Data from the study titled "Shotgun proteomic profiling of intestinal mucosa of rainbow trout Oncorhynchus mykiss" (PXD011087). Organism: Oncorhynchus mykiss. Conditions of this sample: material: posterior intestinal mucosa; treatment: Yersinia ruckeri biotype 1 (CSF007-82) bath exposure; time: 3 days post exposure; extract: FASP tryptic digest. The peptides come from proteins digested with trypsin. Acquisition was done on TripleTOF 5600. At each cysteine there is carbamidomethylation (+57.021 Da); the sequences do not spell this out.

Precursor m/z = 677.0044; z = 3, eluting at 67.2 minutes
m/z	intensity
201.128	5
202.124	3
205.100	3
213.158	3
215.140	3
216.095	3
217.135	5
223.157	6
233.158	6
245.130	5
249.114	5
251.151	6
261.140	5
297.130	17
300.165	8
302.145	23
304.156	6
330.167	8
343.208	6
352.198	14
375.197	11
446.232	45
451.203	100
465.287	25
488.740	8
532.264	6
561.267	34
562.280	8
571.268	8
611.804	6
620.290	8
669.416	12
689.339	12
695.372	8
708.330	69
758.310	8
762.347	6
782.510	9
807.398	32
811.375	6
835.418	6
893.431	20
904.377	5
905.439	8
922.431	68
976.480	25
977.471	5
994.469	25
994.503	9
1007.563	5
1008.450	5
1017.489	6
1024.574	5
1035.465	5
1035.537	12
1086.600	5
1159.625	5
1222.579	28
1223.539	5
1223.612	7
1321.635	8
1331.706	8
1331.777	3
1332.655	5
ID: TLHLPSDETLDVFDAAER
Conf.: almost certain
Modifications: none
Molecular formula: C88H137N23O32
Calculated mass: 2027.9800 Da
Share of listed intensity explained: 53%
Bonds covered: 12 of 17
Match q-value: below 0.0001
Order taken from the database: T1-L2, P5-E8, E17-R18
Explained peaks: b2 = 215.14, int LH-CO = 223.16, int LH = 251.15, y2 = 304.16, int TLD = 330.17, b3 = 352.20, y3 = 375.20, y4 = 446.23, b4 = 465.29, b9-H2O²⁺ = 488.74, y5 = 561.27, b11²⁺ = 611.80, y6 = 708.33, y7 = 807.40, b8 = 893.43, y8 = 922.43, b9-H2O = 976.48, b9 = 994.47, y9-H2O = 1017.49, b11 = 1222.58